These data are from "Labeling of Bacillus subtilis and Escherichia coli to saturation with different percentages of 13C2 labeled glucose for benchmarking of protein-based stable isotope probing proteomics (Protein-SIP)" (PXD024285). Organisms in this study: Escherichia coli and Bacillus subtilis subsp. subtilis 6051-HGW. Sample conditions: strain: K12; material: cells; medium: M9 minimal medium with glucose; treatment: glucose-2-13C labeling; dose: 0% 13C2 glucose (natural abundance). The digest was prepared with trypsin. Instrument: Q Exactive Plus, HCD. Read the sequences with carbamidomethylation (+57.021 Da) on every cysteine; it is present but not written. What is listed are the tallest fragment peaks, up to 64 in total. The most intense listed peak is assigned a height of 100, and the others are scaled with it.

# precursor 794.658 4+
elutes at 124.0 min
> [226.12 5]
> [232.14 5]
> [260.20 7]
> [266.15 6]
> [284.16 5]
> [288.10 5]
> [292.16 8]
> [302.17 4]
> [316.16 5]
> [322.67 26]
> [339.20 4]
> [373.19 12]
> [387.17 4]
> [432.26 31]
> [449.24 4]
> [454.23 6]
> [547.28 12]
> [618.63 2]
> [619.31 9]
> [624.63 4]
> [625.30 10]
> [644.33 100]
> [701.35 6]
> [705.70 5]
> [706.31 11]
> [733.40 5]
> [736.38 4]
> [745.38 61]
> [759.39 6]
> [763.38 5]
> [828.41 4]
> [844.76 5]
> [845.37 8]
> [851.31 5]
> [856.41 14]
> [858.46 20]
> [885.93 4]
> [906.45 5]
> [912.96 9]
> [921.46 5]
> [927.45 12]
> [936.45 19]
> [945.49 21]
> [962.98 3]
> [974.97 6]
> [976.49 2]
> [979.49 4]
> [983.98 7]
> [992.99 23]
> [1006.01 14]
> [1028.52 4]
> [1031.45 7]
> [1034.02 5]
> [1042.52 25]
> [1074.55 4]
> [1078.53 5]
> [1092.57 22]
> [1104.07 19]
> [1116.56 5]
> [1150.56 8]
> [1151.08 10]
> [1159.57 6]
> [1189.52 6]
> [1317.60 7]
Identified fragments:
y4	432.26
y5	547.28
y6	644.33
y6++	322.67
y7	745.38
y7++	373.19
y8	858.46
y9	945.49
y10	1092.57
b2	292.16
b5	625.30
b8	1031.45
b10	1189.52
b14++	828.41
b15++	885.93
b16++	936.45
b16+++	624.63
b17++	992.99
b18++	1042.52
b20++	1159.57
b22+++	844.76
y10-H2O	1074.55
b16-H2O++	927.45
b17-H2O++	983.98
b18-NH3++	1034.02
b20-H2O++	1150.56
int PQ	226.12
int SIT-H2O	284.16
int SIT	302.17
int PQI	339.20
int FSIT	449.24
int PQID	454.23
Candidates, best first:
1. YKAFDGYWGTKPQIDTLVFSITPDASVR	near certain, 99%
Bond coverage: 15 of 27; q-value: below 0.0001; Measured neutral mass: 3174.603 Da; Order taken from the database: Y1-K2, A3-D5, G6-W8, G9-T10, K11-I14, A25-R28